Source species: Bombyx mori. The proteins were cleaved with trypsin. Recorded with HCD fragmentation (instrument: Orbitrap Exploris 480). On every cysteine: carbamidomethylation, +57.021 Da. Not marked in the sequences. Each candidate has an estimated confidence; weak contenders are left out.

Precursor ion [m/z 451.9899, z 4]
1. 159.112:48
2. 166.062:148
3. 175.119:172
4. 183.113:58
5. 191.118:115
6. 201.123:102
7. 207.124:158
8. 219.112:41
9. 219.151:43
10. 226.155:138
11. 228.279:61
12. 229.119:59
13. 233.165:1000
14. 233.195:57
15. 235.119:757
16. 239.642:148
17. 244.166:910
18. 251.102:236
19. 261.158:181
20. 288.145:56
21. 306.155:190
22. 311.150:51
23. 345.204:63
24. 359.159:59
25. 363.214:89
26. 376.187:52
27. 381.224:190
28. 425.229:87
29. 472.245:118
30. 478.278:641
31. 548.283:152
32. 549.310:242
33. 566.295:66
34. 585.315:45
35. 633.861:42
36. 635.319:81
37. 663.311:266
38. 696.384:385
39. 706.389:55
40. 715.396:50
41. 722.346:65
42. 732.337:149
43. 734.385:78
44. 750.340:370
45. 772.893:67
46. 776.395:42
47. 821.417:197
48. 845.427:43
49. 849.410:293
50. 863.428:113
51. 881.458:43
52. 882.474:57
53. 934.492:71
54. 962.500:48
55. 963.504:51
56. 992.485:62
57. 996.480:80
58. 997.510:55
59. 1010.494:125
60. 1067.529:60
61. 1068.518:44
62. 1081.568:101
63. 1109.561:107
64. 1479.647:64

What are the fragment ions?
244.17 [y2 +PK]; 381.22 [y3 +H]; 191.12 [y3(2+)]; 478.28 [y4 +P]; 239.64 [y4(2+)]; 549.31 [y5 +A]; 696.38 [y6 +F]; 882.47 [y8 +SV]; 997.51 [y9 +D]; 772.89 [y13(2+)]; 261.16 [b2 +FL]; 376.19 [b3 +D]; 1010.49 [b8]; 1109.56 [b9 +V]; 226.16 [y2-H2O]; 363.21 [y3-H2O]; 992.49 [b8-H2O]; 821.42 [b14-NH3(2+)]; 233.17 [a2]; 1081.57 [a9]; 201.12 [internal LD-CO]; 207.12 [internal PH-CO]; 219.11 [internal FA]; 229.12 [internal LD]; 235.12 [internal PH]; 306.16 [internal APH]; 548.28 [internal DYLR]

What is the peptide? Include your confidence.
FLDYLRDSVFAPHPK
Assignment confidence: 99%
Could also be: -

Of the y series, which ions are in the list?
y2, y3, y4, y5, y6, y8, y9 and y13.

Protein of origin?
Vitellogenin (VG, Q27309), residues 838 to 852 (shared; other genes: 1).